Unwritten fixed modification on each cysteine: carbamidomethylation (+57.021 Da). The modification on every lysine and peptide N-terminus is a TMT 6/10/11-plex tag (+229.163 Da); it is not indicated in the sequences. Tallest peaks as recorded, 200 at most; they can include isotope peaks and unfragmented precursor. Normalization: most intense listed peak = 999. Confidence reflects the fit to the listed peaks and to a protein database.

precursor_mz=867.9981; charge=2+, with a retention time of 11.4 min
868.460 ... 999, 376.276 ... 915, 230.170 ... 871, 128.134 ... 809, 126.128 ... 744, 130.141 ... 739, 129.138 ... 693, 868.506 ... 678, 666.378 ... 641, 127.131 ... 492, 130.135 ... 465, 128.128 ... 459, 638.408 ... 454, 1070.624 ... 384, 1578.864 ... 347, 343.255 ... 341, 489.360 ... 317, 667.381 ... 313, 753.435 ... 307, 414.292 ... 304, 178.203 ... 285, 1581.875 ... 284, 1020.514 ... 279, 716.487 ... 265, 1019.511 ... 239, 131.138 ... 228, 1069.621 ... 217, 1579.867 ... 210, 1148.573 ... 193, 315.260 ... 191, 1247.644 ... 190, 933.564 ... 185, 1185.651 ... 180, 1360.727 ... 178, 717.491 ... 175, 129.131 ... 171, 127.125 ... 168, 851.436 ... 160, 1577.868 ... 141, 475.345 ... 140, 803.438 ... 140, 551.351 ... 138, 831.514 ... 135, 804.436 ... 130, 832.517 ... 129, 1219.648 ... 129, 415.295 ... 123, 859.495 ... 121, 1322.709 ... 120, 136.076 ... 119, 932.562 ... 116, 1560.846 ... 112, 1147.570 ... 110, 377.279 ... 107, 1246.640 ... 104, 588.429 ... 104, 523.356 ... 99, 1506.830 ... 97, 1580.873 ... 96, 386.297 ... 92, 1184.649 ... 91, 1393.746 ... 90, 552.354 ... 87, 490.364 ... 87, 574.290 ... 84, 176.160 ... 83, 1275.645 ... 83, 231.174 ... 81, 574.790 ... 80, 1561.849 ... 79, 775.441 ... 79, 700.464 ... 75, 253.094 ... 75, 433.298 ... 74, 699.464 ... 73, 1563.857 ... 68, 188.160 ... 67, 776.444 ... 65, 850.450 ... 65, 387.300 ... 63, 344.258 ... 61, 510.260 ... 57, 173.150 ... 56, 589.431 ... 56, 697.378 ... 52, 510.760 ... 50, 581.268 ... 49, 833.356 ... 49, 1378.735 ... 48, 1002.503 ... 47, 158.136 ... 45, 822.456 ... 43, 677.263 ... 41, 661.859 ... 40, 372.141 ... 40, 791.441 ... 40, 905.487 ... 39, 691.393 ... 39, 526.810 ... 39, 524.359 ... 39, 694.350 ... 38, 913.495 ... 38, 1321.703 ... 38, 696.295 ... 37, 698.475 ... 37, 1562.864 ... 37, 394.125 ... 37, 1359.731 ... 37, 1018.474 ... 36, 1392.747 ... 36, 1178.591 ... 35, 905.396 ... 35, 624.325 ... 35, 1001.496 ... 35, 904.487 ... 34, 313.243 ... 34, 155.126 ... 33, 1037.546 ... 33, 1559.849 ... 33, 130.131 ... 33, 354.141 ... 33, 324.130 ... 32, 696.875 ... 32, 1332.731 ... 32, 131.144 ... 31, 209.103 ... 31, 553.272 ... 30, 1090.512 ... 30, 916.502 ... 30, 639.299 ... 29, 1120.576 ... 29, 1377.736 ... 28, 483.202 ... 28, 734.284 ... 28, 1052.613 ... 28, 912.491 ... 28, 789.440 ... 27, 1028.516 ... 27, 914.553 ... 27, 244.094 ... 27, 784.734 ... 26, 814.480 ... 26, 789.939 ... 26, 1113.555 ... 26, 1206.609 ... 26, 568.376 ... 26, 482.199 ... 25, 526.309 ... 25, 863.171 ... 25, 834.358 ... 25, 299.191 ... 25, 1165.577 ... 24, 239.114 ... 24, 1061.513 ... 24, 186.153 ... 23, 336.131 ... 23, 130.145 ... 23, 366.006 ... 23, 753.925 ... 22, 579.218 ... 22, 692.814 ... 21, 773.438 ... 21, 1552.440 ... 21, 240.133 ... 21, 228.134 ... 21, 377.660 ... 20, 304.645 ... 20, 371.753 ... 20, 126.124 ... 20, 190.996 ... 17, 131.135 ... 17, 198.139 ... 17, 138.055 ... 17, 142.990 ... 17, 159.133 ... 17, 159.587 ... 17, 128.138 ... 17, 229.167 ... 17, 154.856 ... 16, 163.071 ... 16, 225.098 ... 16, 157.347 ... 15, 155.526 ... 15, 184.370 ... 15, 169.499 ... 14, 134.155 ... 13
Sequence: LAHDHTDQVIK [almost certain, 99%]
Intensity explained: 60% | Order not shown by the fragments: none
Explained peaks:
376.276	y1
230.170	intact tag
128.134	reporter ion
126.128	reporter ion
130.141	reporter ion
129.138	reporter ion
666.378	b4
127.131	reporter ion
130.135	reporter ion
128.128	reporter ion
343.255	b1
489.360	y2
667.381	b4 M+1
414.292	b2
1020.514	b7 M+1
716.487	y4
1019.511	b7
131.138	reporter ion
1069.621	y7
315.260	a1
717.491	y4 M+1
129.131	reporter ion
127.125	reporter ion
803.438	b5
551.351	b3
831.514	y5
804.436	b5 M+1
832.517	y5 M+1
415.295	b2 M+1
859.495	precursor-NH3++
932.562	y6
1147.570	b8
377.279	y1 M+1
1246.640	b9
588.429	y3
523.356	a3
386.297	a2
1184.649	y8
552.354	b3 M+1
490.364	y2 M+1
574.290	b8++
231.174	intact tag M+1
574.790	b8++ M+1
775.441	a5
253.094	int. HD
699.464	y4-NH3
776.444	a5 M+1
344.258	b1 M+1
510.260	b7++
589.431	y3 M+1
697.378	y10++ M+1
510.760	b7++ M+1
905.487	b6 M+1
524.359	a3 M+1
1321.703	y9
698.475	y4-H2O
1359.731	b10
1392.747	y10
1001.496	b7-H2O
904.487	b6
130.131	reporter ion
354.141	int. DHT
324.130	int. AHD
696.875	y10++
131.144	reporter ion
209.103	int. AH
914.553	y6-H2O
244.094	int. DQ
814.480	y5-NH3
482.199	int. HTDQ
526.309	y7-H2O++
239.114	int. HT
336.131	int. DHT-H2O
130.145	reporter ion
228.134	int. QV
126.124	reporter ion
131.135	reporter ion
128.138	reporter ion
225.098	int. HD-CO

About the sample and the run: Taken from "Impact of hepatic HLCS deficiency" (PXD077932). Sample source (organism): Mus musculus. Proteolysis was carried out with trypsin. Fragmentation: HCD; instrument: Orbitrap Fusion Lumos.